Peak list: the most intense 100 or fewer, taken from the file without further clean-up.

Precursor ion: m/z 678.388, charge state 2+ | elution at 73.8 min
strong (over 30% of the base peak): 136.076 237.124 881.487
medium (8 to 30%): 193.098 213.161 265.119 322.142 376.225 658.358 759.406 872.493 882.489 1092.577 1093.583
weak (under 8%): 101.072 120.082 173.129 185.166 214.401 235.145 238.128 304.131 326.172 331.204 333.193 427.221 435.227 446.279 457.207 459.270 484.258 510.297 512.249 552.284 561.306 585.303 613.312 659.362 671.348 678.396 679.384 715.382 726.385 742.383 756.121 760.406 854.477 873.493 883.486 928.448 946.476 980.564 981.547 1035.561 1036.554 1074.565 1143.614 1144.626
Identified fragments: 136.076 immonium Y, 185.166 a2+, 213.161 b2+, 326.172 LPD internal, 376.225 b3+, 459.270 y4+, 671.348 y6+, 881.487 y8+, 882.489 y8+ isotope, 883.486 y8+ 2nd isotope, 980.564 y9+, 1143.614 y10+, 1144.626 y10+ isotope
Top candidate: IVYVPLPDINGR
Match probability: 0.90
Modifications: none | Molecular formula: C63H102N16O17 | Calculated mass: 1354.7609 Da | Backbone bonds with an ion: 5 of 11 | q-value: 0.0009 | Order taken from the database: I1-V2, P5-L6, P7-D8, I9-R12
Probable second peptide in the scan: TYGYLTPDLWK (2+), giving 265.119 b2+, 322.142 b3+, 333.193 y2+, 446.279 y3+, 561.306 y4+, 658.358 y5+, 759.406 y6+, 872.493 y7+, 1035.561 y8+, 1092.577 y9+

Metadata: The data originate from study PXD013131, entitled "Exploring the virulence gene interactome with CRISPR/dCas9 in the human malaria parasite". The sample comes from Plasmodium falciparum 3D7. The sample: strain: 3D7. Protease: trypsin. Data were collected with HCD fragmentation on Q Exactive HF-X.